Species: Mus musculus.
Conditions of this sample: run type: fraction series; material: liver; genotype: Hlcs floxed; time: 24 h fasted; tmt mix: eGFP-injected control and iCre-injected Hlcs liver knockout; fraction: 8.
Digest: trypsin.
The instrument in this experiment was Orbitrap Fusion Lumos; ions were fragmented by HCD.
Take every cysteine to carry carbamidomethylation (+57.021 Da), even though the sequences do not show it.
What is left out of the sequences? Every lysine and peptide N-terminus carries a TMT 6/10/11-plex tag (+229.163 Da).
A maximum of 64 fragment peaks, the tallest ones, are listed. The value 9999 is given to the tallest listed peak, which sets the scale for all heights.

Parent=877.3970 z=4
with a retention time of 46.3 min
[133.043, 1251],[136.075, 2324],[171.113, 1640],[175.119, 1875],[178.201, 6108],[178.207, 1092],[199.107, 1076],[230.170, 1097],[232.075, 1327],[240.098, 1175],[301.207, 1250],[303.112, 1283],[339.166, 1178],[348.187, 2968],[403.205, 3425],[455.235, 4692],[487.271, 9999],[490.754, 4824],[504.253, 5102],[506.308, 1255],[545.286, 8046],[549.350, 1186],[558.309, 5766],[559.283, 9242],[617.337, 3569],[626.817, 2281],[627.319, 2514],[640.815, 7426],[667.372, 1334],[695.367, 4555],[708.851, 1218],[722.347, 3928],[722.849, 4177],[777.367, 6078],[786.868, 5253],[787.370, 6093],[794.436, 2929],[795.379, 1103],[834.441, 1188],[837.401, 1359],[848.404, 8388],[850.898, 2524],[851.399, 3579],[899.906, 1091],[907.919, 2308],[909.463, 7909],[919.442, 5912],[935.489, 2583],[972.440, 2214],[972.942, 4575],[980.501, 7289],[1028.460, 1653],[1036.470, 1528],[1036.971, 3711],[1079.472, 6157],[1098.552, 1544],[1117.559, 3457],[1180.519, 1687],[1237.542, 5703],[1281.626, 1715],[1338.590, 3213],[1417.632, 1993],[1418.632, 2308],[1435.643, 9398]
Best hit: AADAHVDAHYYEQNEQPTGTCAACITGGNR (near certain)
PTMs: only the fixed ones
Molecular formula: C142[13C]4H221N44[15N]O52S2
Precursor error: +0.3 ppm
Bond coverage: 26 of 29
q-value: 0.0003
Source protein: Adenosine kinase (Adk, P55264)
Species: Mus musculus
Fragment matches: 133.043 = imm(C(cam)) | 136.075 = imm(Y) | 171.113 = internal-PT-CO | 175.119 = y1 | 199.107 = internal-PT | 230.170 = cleaved tag | 232.075 = internal-CA | 301.207 = b1 | 303.112 = internal-CAA | 348.187 = b5²⁺ | 403.205 = y4 | 455.235 = b7²⁺ | 487.271 = b3 | 490.754 = b8²⁺ | 504.253 = y5 | 558.309 = b4 | 559.283 = b9²⁺ | 617.337 = y6 | 640.815 = b10²⁺ | 667.372 = a5 | 695.367 = b5 | 722.347 = b11²⁺ | 722.849 = b11²⁺+i | 777.367 = y7 | 786.868 = b12²⁺ | 787.370 = b12²⁺+i | 794.436 = b6 | 848.404 = y8 | 850.898 = b13²⁺ | 851.399 = b13²⁺+i | 907.919 = b14²⁺ | 909.463 = b7 | 919.442 = y9 | 972.440 = b15²⁺ | 972.942 = b15²⁺+i | 980.501 = b8 | 1036.470 = b16²⁺ | 1036.971 = b16²⁺+i | 1079.472 = y10 | 1117.559 = b9 | 1180.519 = y11 | 1237.542 = y12 | 1338.590 = y13 | 1417.632 = y14-H2O | 1418.632 = y14-H2O+i | 1435.643 = y14